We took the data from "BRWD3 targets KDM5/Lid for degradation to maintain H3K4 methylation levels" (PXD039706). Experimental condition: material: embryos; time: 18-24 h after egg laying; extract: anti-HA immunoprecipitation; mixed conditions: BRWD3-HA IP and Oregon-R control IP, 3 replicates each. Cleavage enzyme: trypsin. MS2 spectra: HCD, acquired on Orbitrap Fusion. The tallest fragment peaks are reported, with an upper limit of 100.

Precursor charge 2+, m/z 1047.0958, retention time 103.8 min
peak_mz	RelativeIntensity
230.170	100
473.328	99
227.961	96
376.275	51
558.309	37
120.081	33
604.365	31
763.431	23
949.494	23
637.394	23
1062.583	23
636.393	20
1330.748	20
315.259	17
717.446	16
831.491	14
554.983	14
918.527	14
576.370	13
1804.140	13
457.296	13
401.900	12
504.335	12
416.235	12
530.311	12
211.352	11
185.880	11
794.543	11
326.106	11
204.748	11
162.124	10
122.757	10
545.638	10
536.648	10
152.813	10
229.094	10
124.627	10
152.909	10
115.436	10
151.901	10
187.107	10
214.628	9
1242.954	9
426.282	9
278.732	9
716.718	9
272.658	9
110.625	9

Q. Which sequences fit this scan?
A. (tmt)-INFLNSIIADMQQK(tmt)
Confidence in the match: 99%

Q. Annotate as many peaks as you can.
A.
tag ion	230.170
y1	376.275
imm F	120.081
b3	604.365
y4	763.431
y6	949.494
y7	1062.583
b10	1330.748
a1	315.259
b4	717.446
b5	831.491
b6	918.527
a3	576.370
b2	457.296
y2	504.335

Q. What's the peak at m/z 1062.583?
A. Assignment for m/z 1062.583: y7, i.e. the last 7 residues (IADMQQK), charge 1+.

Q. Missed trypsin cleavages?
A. Zero missed sites.

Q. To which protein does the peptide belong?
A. Restin homolog (CLIP-190, Q9VJE5), residues 1573 to 1586.